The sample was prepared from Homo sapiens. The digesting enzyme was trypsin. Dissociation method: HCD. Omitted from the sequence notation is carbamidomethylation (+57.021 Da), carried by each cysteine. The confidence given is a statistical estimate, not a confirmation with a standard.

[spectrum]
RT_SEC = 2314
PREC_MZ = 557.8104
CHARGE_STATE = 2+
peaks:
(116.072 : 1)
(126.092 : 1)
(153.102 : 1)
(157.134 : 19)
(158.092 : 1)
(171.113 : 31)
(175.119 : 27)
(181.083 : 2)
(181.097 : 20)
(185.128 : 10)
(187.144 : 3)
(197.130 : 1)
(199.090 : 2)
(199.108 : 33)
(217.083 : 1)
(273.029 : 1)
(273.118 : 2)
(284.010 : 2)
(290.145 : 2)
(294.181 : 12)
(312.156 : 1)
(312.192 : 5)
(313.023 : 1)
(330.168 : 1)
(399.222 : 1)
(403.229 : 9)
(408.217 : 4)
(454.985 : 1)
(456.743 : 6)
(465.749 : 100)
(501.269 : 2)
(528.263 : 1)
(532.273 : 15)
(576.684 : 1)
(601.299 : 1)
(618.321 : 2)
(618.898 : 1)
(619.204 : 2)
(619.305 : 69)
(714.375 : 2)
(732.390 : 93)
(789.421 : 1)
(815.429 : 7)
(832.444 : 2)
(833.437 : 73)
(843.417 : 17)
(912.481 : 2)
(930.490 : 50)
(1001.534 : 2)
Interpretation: LAPTLSQ(+0.98)LDR
Estimated confidence: 99%
Alternative assignments: none found
Modifications: deamidation on Q7
Molecular formula: C48H83N13O17
Bond coverage: 9 of 9
Species: Homo sapiens
Neutral mass: 1113.606 Da
Residues whose order the peaks leave open: none
Interpreted peaks: a2 = 157.134, y1-NH3 = 158.092, int. PT-CO = 171.113, y1 = 175.119, int. PT-H2O = 181.097, b2 = 185.128, int. PT = 199.108, int. SQ(+0.98) = 217.083, y2-NH3 = 273.118, y2 = 290.145, int. PTL-H2O = 294.181, int. LSQ(+0.98)-H2O = 312.156, int. PTL = 312.192, int. LSQ(+0.98) = 330.168, int. PTLS = 399.222, y3 = 403.229, y7-H2O++ = 408.217, y8-H2O++ = 456.743, y8++ = 465.749, y9++ = 501.269, y4 = 532.273, y5-H2O = 601.299, y5 = 619.305, y6-H2O = 714.375, y6 = 732.390, y7-H2O = 815.429, y7 = 833.437, y8-H2O = 912.481, y8 = 930.490, y9 = 1001.534